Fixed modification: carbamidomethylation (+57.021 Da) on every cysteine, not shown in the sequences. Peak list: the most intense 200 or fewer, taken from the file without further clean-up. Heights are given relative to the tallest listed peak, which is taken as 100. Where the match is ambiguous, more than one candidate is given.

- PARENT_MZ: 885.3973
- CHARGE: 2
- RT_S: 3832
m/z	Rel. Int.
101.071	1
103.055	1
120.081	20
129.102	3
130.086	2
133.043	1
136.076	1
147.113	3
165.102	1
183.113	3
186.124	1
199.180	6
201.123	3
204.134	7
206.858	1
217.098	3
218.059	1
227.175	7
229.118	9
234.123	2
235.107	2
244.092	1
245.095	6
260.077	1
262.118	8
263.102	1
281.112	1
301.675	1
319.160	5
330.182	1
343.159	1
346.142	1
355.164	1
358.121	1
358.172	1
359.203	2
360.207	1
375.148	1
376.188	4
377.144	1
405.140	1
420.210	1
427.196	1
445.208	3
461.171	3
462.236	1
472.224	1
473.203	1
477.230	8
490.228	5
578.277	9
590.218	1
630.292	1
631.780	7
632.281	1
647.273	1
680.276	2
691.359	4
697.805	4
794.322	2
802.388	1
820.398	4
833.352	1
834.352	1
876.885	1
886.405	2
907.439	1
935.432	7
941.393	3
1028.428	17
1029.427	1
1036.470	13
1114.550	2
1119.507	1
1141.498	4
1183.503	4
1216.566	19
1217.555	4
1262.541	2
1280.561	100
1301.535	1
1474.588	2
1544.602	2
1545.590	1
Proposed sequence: LDFNPM[+15.9949]TDELTGTDGK
ID confidence: 99%
Modified residues: oxidation on M6 | Molecular formula: C74H116N18O30S | Mass error: -1.4 ppm | Explained intensity: 78% | Protein's organism: Drosophila melanogaster | Measured neutral mass: 1768.780 Da | Order not shown by the fragments: L1-D2
Assignments: imm. F 120.08, y1-H2O 129.10, y1-NH3 130.09, y1 147.11, y2-H2O 186.12, a2 201.12, y2 204.13, int(PM[+15.9949]-CO) 217.10, b2 229.12, int(FN-CO) 234.12, int(DF-CO) 235.11, int(PM[+15.9949]) 245.10, int(FN) 262.12, int(DF) 263.10, y3 319.16, int(PM[+15.9949]T) 346.14, b3-H2O 358.17, int(TGTD) 375.15, b3 376.19, int(DFN) 377.14, y4 420.21, int(PM[+15.9949]TD) 461.17, a4 462.24, b4-H2O 472.22, b4-NH3 473.20, y5 477.23, b4 490.23, y6 578.28, y12-H2O++ 631.78, y12-H2O++ isotope 632.28, y7 691.36, y13++ 697.81, y8-H2O 802.39, y8 820.40, prec-NH3++ 876.89, y9 935.43, y10 1036.47, y11-CH4SO 1119.51, y11 1183.50, y12-CH4SO 1216.57, y12-H2O 1262.54, y12 1280.56

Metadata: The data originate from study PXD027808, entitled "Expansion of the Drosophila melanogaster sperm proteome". Sample source (organism): Drosophila melanogaster. Sample details: strain: w1118; material: sperm from seminal vesicles; time: 7 days old; medium: cornmeal medium. Enzymatic digestion was performed using trypsin. Instrument | Q Exactive.